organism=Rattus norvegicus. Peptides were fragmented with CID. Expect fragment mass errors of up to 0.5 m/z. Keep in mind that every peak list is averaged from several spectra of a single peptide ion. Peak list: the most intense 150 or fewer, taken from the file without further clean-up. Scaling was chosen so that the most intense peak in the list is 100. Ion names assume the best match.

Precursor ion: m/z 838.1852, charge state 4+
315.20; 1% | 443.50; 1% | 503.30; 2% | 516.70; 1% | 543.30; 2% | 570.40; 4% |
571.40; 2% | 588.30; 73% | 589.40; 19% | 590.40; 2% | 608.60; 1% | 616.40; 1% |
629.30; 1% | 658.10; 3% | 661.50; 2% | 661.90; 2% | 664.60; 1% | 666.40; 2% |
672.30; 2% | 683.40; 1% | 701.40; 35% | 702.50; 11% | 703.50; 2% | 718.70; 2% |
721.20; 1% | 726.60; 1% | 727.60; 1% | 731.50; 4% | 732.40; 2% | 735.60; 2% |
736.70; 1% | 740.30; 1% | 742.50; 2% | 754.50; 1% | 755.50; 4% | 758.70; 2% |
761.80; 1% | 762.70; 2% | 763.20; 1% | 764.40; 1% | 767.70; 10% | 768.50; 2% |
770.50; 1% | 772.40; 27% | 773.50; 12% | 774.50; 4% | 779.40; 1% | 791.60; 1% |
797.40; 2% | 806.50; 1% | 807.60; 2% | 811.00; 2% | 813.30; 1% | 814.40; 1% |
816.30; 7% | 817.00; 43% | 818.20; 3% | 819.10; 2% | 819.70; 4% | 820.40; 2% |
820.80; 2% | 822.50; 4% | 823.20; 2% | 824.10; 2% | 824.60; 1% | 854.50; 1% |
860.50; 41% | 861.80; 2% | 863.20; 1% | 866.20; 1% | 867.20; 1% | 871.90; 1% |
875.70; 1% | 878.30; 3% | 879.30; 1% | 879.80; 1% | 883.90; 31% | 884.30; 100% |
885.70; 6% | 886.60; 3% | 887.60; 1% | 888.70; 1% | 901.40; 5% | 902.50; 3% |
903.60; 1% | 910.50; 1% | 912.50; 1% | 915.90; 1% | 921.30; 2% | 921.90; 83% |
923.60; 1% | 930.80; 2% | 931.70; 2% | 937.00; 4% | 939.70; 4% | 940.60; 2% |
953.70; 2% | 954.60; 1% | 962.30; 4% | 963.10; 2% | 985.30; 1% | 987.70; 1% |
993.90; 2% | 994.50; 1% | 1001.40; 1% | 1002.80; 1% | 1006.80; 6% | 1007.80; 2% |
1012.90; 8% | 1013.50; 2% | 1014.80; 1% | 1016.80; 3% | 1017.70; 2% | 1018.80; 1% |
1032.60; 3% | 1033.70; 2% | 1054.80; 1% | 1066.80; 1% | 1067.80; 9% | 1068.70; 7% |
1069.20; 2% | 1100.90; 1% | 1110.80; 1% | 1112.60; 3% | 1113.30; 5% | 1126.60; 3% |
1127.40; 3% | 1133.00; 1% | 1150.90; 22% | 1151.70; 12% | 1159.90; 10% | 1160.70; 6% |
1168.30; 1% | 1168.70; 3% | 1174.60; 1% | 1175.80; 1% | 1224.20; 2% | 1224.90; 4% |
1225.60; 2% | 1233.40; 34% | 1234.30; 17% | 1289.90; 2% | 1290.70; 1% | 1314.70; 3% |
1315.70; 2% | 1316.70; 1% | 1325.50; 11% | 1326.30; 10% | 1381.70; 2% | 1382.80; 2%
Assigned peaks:
mz,ion
588.30,y5
701.40,y6
772.40,y7
885.70,y8
1032.60,y9
819.70,y15++
1112.60,y21++
901.40,b7
1126.60,b9
1067.80,b19++
1159.90,b21++
1233.40,b22++
1325.50,b24++
755.50,y7-NH3
884.30,b7-NH3
589.40,y5 isotope
702.50,y6 isotope
773.50,y7 isotope
886.60,y8 isotope
902.50,b7 isotope
1033.70,y9 isotope
1127.40,b9 isotope
Peptide: WQPMPNFPQPVGVPHPIPNPSFLAIPTNEK [99%]
Molecular formula: C158H233N39O40S
Theoretical neutral mass: 3348.7118 Da
Intensity explained: 43%
Backbone bonds with an ion: 9 of 29
Taxon: Rattus norvegicus
Stretches of unproven order: W1-F7, P8-Q9, P10-H15, P16-N19, P20-S21, P26-K30